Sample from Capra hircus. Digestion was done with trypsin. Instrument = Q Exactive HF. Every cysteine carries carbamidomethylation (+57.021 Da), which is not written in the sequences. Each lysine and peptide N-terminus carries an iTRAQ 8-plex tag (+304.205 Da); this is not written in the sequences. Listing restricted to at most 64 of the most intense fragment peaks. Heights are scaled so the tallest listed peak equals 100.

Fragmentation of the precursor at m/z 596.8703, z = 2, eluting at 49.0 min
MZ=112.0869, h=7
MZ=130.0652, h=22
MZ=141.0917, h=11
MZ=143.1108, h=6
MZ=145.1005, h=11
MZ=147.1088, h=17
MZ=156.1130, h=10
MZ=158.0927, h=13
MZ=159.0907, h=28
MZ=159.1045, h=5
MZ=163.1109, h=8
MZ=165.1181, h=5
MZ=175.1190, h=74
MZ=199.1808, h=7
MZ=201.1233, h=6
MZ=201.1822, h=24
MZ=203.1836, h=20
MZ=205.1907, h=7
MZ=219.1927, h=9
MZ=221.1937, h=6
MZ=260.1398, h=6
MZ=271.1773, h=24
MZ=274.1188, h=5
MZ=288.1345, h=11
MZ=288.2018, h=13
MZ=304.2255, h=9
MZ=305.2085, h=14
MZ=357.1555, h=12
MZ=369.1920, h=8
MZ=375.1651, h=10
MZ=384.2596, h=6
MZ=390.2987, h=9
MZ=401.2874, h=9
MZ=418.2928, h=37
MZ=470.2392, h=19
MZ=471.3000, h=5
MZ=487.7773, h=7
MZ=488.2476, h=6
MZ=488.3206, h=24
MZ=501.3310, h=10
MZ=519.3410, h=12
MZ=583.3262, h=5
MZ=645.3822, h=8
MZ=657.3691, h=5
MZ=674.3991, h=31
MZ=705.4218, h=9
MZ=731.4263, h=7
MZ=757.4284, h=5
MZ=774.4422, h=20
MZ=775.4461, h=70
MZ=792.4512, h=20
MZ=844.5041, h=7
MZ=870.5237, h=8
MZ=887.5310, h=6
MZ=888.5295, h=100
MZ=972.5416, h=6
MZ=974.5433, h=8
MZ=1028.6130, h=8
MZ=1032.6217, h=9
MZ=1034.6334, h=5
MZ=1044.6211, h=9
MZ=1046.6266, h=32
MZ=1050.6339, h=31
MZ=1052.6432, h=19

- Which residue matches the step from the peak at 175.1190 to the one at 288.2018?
  It works out to 113.0828, which fits leucine or isoleucine (L/I) (residue mass 113.0841).

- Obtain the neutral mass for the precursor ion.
  Multiplying (m/z − 1.00728) by 2 gives a neutral mass of 1191.726 Da.

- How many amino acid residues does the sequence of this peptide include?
  7 residues.

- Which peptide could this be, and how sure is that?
  - ITWSIIR (98%)

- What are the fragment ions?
  immonium R-NH3 at 112.0869, y1-NH3 at 158.0927, immonium W at 159.0907, y1 at 175.1190, int(SI) at 201.1233, int(TW-CO) at 260.1398, y2-NH3 at 271.1773, int(WS) at 274.1188, int(TW) at 288.1345, y2 at 288.2018, int(TWS-H2O) at 357.1555, int(TWS) at 375.1651, y3-NH3 at 384.2596, a1 at 390.2987, y3 at 401.2874, b1 at 418.2928, y4-NH3 at 471.3000, int(TWSI) at 488.2476, y4 at 488.3206, b2-H2O at 501.3310, b2 at 519.3410, y5-NH3 at 657.3691, y5 at 674.3991, b3 at 705.4218, y6-H2O at 757.4284, b4-H2O at 774.4422, y6 at 775.4461, b4 at 792.4512, b5-H2O at 887.5310

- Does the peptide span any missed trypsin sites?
  Count: 0.